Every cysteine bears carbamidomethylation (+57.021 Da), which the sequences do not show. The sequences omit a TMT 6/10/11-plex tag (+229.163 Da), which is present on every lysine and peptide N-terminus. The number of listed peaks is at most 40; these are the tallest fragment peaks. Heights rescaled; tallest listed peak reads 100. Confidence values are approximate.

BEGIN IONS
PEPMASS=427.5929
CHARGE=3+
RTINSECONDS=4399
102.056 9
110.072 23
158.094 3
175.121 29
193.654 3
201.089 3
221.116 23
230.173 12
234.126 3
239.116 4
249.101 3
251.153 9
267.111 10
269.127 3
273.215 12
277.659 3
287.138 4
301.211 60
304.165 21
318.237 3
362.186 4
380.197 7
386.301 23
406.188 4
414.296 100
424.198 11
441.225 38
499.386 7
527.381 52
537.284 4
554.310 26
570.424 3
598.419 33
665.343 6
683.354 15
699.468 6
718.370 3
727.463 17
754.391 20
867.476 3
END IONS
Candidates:
  AIIAELHER | 0.99
Modifications: only the fixed ones | Elemental formula: C54[13C]4H98N15[15N]O16 | Matched intensity: 97% | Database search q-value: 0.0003 | From protein: Endonuclease MutS2 (mutS2, B8G0M9) | Species: Desulfitobacterium hafniense | Observed mass: 1279.757 Da
Labelled peaks: 175.121 -> y1+; 304.165 -> y2+; 441.225 -> y3+; 221.116 -> y3++; 554.310 -> y4+; 277.659 -> y4++; 683.354 -> y5+; 754.391 -> y6+; 867.476 -> y7+; 301.211 -> b1+; 414.296 -> b2+; 527.381 -> b3+; 598.419 -> b4+; 727.463 -> b5+; 158.094 -> y1-NH3+; 287.138 -> y2-NH3+; 424.198 -> y3-NH3+; 537.284 -> y4-NH3+; 665.343 -> y5-H2O+; 273.215 -> a1+; 386.301 -> a2+; 499.386 -> a3+; 570.424 -> a4+; 699.468 -> a5+; 201.089 -> int. AE; 239.116 -> int. HE-CO; 249.101 -> int. HE-H2O; 251.153 -> int. LH; 267.111 -> int. HE; 362.186 -> int. ELH-H2O; 380.197 -> int. ELH; 102.056 -> E immonium; 110.072 -> H immonium; 230.173 -> cleaved tag

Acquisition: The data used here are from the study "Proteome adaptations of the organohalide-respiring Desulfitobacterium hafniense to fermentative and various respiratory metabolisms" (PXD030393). The sample under study is from Desulfitobacterium hafniense DCB-2. Experimental condition: strain: DCB-2; material: cells; extract: OFF-Gel peptide fraction; fraction: 05. The proteins were cleaved with trypsin. MS/MS on Orbitrap Fusion Lumos, fragmentation by HCD.